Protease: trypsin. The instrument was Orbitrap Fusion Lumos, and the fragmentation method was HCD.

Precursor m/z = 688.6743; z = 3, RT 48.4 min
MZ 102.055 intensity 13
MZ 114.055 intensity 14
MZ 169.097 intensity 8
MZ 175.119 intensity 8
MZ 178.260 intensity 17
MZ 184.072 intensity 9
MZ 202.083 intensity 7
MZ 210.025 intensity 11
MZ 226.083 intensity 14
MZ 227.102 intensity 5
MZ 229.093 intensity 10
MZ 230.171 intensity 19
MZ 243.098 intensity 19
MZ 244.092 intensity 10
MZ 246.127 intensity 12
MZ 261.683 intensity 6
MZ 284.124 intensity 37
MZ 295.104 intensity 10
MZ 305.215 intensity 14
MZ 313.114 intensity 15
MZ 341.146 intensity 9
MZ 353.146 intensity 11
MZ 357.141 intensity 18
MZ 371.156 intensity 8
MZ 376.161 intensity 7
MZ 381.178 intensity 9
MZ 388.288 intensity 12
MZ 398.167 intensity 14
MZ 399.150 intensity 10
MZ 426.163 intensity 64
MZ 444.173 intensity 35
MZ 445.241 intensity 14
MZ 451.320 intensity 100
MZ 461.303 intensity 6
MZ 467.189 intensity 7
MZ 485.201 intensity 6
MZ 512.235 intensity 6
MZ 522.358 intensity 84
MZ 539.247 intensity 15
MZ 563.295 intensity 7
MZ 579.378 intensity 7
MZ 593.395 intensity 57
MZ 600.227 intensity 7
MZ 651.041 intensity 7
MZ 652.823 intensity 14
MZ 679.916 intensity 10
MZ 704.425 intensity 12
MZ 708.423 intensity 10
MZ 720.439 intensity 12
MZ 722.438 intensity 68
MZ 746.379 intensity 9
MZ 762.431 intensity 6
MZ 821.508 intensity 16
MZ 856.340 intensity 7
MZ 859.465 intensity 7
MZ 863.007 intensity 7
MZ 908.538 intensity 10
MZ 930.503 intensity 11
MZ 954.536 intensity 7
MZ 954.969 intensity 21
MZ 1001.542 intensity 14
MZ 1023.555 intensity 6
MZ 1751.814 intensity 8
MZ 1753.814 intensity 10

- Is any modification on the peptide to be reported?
  Yes, record acetylation on the N-terminus and a TMTpro tag on K18.

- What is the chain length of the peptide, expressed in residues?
  A total of 18 residues.

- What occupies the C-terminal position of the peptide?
  Lysine, written K.

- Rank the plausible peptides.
  (+42.01)-AENSLSDGGPADSVEAAK(+304.21)
Certainty: very strong, 99%
Other contenders: n/a

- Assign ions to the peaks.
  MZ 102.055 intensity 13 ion immonium E
MZ 114.055 intensity 14 ion b1
MZ 169.097 intensity 8 ion internal-PA
MZ 175.119 intensity 8 ion none
MZ 178.260 intensity 17 ion none
MZ 184.072 intensity 9 ion internal-NS-H2O
MZ 202.083 intensity 7 ion internal-NS
MZ 210.025 intensity 11 ion none
MZ 226.083 intensity 14 ion internal-EN-H2O
MZ 227.102 intensity 5 ion none
MZ 229.093 intensity 10 ion none
MZ 230.171 intensity 19 ion none
MZ 243.098 intensity 19 ion b2
MZ 244.092 intensity 10 ion internal-EN
MZ 246.127 intensity 12 ion none
MZ 261.683 intensity 6 ion y2 2+
MZ 284.124 intensity 37 ion internal-PAD
MZ 295.104 intensity 10 ion none
MZ 305.215 intensity 14 ion whole tag
MZ 313.114 intensity 15 ion none
MZ 341.146 intensity 9 ion internal-GPAD
MZ 353.146 intensity 11 ion none
MZ 357.141 intensity 18 ion b3
MZ 371.156 intensity 8 ion internal-PADS
MZ 376.161 intensity 7 ion none
MZ 381.178 intensity 9 ion none
MZ 388.288 intensity 12 ion none
MZ 398.167 intensity 14 ion none
MZ 399.150 intensity 10 ion none
MZ 426.163 intensity 64 ion b4-H2O
MZ 444.173 intensity 35 ion b4
MZ 445.241 intensity 14 ion none
MZ 451.320 intensity 100 ion y1
MZ 461.303 intensity 6 ion none
MZ 467.189 intensity 7 ion none
MZ 485.201 intensity 6 ion none
MZ 512.235 intensity 6 ion none
MZ 522.358 intensity 84 ion y2
MZ 539.247 intensity 15 ion b5-H2O
MZ 563.295 intensity 7 ion none
MZ 579.378 intensity 7 ion none
MZ 593.395 intensity 57 ion y3
MZ 600.227 intensity 7 ion none
MZ 651.041 intensity 7 ion none
MZ 652.823 intensity 14 ion none
MZ 679.916 intensity 10 ion none
MZ 704.425 intensity 12 ion y4-H2O
MZ 708.423 intensity 10 ion none
MZ 720.439 intensity 12 ion none
MZ 722.438 intensity 68 ion y4
MZ 746.379 intensity 9 ion none
MZ 762.431 intensity 6 ion none
MZ 821.508 intensity 16 ion y5
MZ 856.340 intensity 7 ion b9-NH3
MZ 859.465 intensity 7 ion none
MZ 863.007 intensity 7 ion none
MZ 908.538 intensity 10 ion y6
MZ 930.503 intensity 11 ion none
MZ 954.536 intensity 7 ion none
MZ 954.969 intensity 21 ion none
MZ 1001.542 intensity 14 ion none
MZ 1023.555 intensity 6 ion none
MZ 1751.814 intensity 8 ion none
MZ 1753.814 intensity 10 ion none